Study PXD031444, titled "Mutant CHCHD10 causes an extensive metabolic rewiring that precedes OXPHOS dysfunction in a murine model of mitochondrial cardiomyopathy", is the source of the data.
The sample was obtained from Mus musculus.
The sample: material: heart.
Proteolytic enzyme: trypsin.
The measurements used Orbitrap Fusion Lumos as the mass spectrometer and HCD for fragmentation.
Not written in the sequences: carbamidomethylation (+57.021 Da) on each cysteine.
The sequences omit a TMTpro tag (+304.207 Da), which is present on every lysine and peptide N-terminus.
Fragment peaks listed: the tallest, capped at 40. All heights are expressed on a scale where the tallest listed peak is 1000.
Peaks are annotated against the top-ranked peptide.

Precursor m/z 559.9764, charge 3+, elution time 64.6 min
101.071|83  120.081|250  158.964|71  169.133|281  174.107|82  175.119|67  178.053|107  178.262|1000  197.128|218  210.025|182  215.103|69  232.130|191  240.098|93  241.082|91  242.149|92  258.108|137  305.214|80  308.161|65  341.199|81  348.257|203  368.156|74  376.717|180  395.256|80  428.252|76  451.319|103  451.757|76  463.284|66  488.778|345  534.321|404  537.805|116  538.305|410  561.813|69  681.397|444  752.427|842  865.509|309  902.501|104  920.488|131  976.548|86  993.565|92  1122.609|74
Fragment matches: 232.13 y2, 428.25 y4, 463.28 b2, 534.32 b3, 681.40 b4, 752.43 b5, 865.51 b6, 993.57 b7, 1122.61 b8, 215.10 y2-NH3, 976.55 b7-NH3, 348.26 a1, 169.13 PV-CO internal, 197.13 PV internal, 240.10 QE-H2O internal, 242.15 LQ internal, 258.11 QE internal, 101.07 imm Q, 120.08 imm F, 305.21 whole tag
Rank 1: ASAFALQEQPVVN
Certainty: almost certain
PTMs: only the fixed ones | Molecular formula: C69[13C]7H121N17[15N]2O23 | Mass error: +0.9 ppm | Bonds covered: 9 of 12 | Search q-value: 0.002 | Species: Mus musculus | Neutral mass: 1676.907 Da | Specificity: one end was not made by the enzyme